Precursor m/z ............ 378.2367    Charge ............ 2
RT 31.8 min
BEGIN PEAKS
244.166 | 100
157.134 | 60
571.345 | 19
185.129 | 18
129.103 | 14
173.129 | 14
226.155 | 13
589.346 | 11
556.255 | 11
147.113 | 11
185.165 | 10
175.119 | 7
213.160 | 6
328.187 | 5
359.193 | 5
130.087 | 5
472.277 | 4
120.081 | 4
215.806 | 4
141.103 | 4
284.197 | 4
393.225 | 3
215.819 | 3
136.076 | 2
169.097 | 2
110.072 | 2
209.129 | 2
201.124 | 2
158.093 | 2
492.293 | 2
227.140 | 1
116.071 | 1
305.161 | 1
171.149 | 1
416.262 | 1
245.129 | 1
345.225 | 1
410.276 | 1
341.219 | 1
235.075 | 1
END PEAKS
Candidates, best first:
1. AIVIDPK: 99%
Modifications: none
Precursor mass error: -0.1 ppm
Matched intensity: 76%
Protein match: Cell division cycle protein 27 homolog (CDC27, P30260)
Residues: 695-701
Neutral mass: 754.459 Da
Residues whose order the peaks leave open: A1-I2
Assignments:
- 129.10: y1-H2O
- 130.09: y1-NH3
- 147.11: y1
- 157.13: a2
- 185.13: b2
- 185.17: internal-IV-CO
- 213.16: internal-IV
- 226.16: y2-H2O
- 227.14: y2-NH3
- 244.17: y2
- 284.20: b3
- 328.19: internal-VID
- 359.19: y3
- 472.28: y4
- 571.35: y5

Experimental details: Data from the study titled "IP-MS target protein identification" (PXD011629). Experimental condition: material: SDS-PAGE gel band of immunoprecipitate; treatment: immunoprecipitation with monoclonal antibody; extract: antibody pull-down, in-gel digest. Proteins were subjected to digestion with trypsin. The fragmentation method was HCD.